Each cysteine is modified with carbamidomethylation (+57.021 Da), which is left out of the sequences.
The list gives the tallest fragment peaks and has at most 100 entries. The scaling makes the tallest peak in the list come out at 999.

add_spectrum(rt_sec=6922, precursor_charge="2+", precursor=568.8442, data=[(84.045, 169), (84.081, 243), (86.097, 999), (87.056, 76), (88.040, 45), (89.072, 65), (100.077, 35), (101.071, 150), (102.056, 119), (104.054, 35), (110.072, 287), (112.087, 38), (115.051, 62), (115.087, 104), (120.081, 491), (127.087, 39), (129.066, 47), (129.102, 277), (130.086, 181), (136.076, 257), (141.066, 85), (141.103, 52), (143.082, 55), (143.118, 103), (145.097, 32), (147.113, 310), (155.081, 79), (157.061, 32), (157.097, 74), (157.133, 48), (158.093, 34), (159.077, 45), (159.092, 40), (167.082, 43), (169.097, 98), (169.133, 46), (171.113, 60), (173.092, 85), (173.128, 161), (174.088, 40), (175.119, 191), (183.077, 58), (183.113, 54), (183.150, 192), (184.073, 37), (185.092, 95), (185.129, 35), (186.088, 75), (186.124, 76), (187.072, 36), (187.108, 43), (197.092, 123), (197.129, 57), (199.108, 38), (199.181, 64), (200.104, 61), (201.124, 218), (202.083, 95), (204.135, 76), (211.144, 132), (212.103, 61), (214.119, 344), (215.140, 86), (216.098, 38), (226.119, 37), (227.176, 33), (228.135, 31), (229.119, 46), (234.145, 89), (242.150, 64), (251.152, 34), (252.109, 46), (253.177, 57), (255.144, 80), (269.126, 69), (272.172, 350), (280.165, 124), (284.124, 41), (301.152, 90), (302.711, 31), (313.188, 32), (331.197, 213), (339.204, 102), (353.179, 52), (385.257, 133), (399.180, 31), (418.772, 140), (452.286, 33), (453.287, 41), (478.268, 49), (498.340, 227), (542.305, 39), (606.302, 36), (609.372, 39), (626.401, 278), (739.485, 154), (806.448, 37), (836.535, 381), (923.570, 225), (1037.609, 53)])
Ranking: {"VNSPLQIIPR": "near certain, 99%"}
Mods: none | Formula: C51H89N15O14 | Monoisotopic mass: 1135.6713 Da | Precursor error: +2.2 ppm | Explained intensity: 41% | Backbone bonds with an ion: 9 of 9 | From protein: EGF-like domain-containing protein (CELE_R09H10.5, Q21884) | Location: 1434-1443 | Taxon: Caenorhabditis elegans | Stretches of unproven order: none
Peak identities: Q-NH3 immonium at 84.045, L/I immonium at 86.097, N immonium at 87.056, Q immonium at 101.071, R-NH3 immonium at 112.087, y1-NH3 at 158.093, y1 at 175.119, a2 at 186.124, b2-NH3 at 197.092, b2 at 214.119, y2-NH3 at 255.144, y2 at 272.172, b3-NH3 at 284.124, b3 at 301.152, int(PLQ) at 339.204, y3 at 385.257, y7++ at 418.772, int(PLQI) at 452.286, y8-H2O++ at 453.287, y4 at 498.340, y5-NH3 at 609.372, y5 at 626.401, y6 at 739.485, y7 at 836.535, y8 at 923.570, y9 at 1037.609

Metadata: The study's record names Caenorhabditis elegans and Homo sapiens. Proteins were subjected to digestion with trypsin. Tandem mass spectra were obtained on Q Exactive HF by means of HCD fragmentation.